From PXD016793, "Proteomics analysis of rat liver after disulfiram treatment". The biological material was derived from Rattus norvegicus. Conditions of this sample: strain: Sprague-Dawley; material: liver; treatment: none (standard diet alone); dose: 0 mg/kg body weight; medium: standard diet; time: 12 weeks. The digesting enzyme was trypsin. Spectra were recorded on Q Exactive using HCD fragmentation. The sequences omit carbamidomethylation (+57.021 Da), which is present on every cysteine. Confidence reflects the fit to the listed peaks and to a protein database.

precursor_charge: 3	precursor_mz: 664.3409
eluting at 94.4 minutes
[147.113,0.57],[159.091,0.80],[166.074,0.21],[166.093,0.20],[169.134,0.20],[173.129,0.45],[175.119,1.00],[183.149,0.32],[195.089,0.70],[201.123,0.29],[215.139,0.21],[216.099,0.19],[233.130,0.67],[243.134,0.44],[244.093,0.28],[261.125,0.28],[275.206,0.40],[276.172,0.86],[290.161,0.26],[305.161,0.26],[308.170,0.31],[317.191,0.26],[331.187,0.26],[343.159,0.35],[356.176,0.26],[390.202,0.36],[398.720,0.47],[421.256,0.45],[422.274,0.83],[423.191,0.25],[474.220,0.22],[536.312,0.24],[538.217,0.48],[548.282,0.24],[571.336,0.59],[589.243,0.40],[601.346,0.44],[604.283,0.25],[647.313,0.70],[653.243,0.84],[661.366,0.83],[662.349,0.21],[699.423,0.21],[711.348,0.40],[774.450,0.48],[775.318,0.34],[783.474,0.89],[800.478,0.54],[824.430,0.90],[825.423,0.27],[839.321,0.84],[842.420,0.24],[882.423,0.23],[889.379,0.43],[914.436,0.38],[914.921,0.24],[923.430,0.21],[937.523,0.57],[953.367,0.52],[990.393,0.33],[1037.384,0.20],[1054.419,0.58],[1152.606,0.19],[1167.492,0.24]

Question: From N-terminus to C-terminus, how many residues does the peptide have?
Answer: Its length is 17 residues.

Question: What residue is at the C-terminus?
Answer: R (arginine).

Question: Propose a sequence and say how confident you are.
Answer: HGIWGSGLDMHTKPWIR (prob. 0.99)

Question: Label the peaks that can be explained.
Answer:
y1	175.12
y4	571.34
y5	699.42
y6	800.48
y7	937.52
y14 2+	842.42
b2	195.09
b3	308.17
b9	923.43
b3-H2O	290.16
imm(W)	159.09

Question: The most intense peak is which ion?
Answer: Ion y1 is the peak at m/z 175.119: the last residue (R), charge 1+.

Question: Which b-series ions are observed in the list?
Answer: b2, b3 and b9.

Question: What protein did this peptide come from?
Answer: S-methylmethionine--homocysteine S-methyltransferase BHMT2 (Bhmt2, Q68FT5), residues 319 to 335.